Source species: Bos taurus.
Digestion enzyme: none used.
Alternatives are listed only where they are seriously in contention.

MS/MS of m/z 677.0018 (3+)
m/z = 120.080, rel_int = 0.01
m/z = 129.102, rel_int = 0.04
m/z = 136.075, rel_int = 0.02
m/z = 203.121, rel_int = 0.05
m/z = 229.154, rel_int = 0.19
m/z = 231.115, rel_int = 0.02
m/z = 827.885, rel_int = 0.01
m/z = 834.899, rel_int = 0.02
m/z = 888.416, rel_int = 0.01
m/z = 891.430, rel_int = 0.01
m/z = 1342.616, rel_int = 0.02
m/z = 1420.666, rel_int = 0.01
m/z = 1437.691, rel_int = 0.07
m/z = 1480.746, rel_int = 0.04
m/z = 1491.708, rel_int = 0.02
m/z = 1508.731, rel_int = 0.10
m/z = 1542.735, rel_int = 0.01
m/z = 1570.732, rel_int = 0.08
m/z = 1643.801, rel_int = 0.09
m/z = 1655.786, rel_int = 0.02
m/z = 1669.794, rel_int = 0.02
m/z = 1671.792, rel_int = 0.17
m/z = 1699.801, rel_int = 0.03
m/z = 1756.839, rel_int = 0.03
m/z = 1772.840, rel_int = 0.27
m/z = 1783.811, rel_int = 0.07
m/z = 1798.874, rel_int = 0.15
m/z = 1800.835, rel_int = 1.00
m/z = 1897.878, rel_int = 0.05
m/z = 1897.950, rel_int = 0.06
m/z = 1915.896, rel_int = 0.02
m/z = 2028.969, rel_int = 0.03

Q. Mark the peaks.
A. 229.154 (y2 +PL), 1699.801 (y13), 1798.874 (y14 +V), 1897.950 (y15 +V), 231.115 (b2 +MV), 1437.691 (b11), 1508.731 (b12 +A), 1671.792 (b13 +Y), 1800.835 (b14 +E), 1897.878 (b15 +P), 891.430 (y14-NH3^2), 1420.666 (b11-NH3), 1491.708 (b12-NH3), 827.885 (b13-NH3^2), 1783.811 (b14-NH3), 203.121 (a2), 1643.801 (a13), 1772.840 (a14), 2028.969 (precursor), 120.080 (immonium F), 136.075 (immonium Y)

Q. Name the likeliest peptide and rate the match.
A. MVVEFRHMRNHAYEPL (near certain)

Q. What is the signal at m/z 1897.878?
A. m/z 1897.878 is labelled b15, which refers to the first 15 residues (MVVEFRHMRNHAYEP), charge 1+.

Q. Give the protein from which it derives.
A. V-type proton ATPase subunit d 1 (ATP6V0D1, P61420), residues 78 to 93.

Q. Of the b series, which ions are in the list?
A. b2, b11, b12, b13, b14 and b15.